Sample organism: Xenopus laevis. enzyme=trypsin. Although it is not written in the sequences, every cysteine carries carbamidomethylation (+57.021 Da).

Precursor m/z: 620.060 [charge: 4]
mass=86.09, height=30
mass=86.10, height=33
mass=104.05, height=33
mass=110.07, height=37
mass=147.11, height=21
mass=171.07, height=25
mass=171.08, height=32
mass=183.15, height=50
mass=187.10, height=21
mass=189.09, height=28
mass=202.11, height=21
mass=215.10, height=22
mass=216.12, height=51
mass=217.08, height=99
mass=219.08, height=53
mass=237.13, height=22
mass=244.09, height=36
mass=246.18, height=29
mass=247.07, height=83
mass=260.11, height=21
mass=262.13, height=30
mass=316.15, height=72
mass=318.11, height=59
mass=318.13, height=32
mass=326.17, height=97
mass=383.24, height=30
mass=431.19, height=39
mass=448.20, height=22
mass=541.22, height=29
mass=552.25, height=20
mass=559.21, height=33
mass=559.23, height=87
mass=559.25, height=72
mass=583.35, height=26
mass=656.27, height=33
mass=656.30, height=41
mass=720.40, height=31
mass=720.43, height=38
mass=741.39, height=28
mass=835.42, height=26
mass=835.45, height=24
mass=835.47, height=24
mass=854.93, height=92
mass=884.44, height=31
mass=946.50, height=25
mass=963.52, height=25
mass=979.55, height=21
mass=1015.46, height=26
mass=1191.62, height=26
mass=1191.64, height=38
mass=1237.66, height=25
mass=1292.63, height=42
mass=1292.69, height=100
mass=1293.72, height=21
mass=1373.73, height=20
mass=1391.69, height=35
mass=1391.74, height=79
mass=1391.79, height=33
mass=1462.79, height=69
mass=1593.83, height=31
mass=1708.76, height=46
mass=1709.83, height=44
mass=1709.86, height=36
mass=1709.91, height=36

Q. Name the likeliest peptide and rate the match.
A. {"TDVDQPIDMAVTDIQDHSIHVK": 0.99}

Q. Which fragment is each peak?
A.
86.10,immonium L/I
104.05,immonium M
110.07,immonium H
147.11,y_1
189.09,a_2
215.10,int DV
217.08,b_2
219.08,int DM-CO
237.13,int HV
246.18,y_2
247.07,int DM
316.15,b_3
326.17,int PID
383.24,y_3
431.19,b_4
541.22,b_5-H2O
559.23,b_5
583.35,y_5
656.30,b_6
720.43,y_6
835.45,y_7
854.93,y_15^2+
884.44,b_8
946.50,y_8-NH3
963.52,y_8
1015.46,b_9
1191.62,y_10
1292.63,y_11
1373.73,y_12-H2O
1391.74,y_12
1462.79,y_13
1593.83,y_14

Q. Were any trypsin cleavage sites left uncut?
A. It has none.

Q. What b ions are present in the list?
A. b2, b3, b4, b5, b6, b8 and b9.